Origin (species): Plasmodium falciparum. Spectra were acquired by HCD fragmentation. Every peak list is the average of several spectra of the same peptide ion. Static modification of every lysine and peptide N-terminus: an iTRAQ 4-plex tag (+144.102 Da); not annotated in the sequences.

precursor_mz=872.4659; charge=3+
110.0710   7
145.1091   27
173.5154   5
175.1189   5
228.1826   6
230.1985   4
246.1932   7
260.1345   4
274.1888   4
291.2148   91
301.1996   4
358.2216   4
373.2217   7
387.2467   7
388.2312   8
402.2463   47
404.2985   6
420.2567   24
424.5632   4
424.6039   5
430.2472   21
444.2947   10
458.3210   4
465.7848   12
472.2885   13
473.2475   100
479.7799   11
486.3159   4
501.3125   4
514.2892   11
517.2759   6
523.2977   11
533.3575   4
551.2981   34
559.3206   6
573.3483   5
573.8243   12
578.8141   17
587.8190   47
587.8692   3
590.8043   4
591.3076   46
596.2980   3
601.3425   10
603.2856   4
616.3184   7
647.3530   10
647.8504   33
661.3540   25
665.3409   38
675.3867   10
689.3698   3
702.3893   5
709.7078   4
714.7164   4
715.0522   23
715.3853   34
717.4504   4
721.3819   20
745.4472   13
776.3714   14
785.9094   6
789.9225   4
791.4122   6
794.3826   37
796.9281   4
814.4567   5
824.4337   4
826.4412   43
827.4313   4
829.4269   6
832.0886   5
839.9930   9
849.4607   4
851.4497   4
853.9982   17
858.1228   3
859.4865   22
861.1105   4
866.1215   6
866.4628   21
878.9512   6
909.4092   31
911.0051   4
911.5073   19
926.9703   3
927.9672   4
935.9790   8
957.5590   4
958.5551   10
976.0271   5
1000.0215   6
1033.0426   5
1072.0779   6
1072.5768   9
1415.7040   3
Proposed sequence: VNDKNVSEFLKDENMEK
Certainty: firm, 99%
Modifications: only the fixed ones | Chemical formula: C102[13C]12H187N27[15N]4O36S | Calculated mass: 2614.3760 Da | Intensity explained: 78% | Bonds covered: 16 of 16 | Taxon: Plasmodium falciparum | Order not shown by the fragments: none
Labelled peaks: intact tag at 145.1091, y1-NH3 at 274.1888, y1 at 291.2148, b2 at 358.2216, b4++ at 373.2217, int(KN) at 387.2467, int(DK) at 388.2312, y2-H2O at 402.2463, y2 at 420.2567, b5++ at 430.2472, b3 at 473.2475, b6++ at 479.7799, int(KNV) at 486.3159, int(LKD) at 501.3125, b7-H2O++ at 514.2892, int(KDE) at 517.2759, b7++ at 523.2977, int(FLK) at 533.3575, y3 at 551.2981, int(KNVS) at 573.3483, b8-H2O++ at 578.8141, b8++ at 587.8190, y7++ at 591.3076, int(DKNV) at 601.3425, int(NDKN) at 616.3184, y8++ at 647.8504, b9++ at 661.3540, y4 at 665.3409, y14+++ at 715.0522, y14+++ M+1 at 715.3853, a4 at 717.4504, y9++ at 721.3819, b4 at 745.4472, y5-H2O at 776.3714, y10++ at 785.9094, y16+++ at 791.4122, y5 at 794.3826, y11++ at 829.4269, b11++ at 853.9982, b5 at 859.4865, prec-H2O+++ at 866.4628, y12++ at 878.9512, y6 at 909.4092, b12++ at 911.5073, y13-H2O++ at 926.9703, y13++ at 935.9790, b6 at 958.5551, b13++ at 976.0271, b14++ at 1033.0426, y14++ at 1072.0779, y14++ M+1 at 1072.5768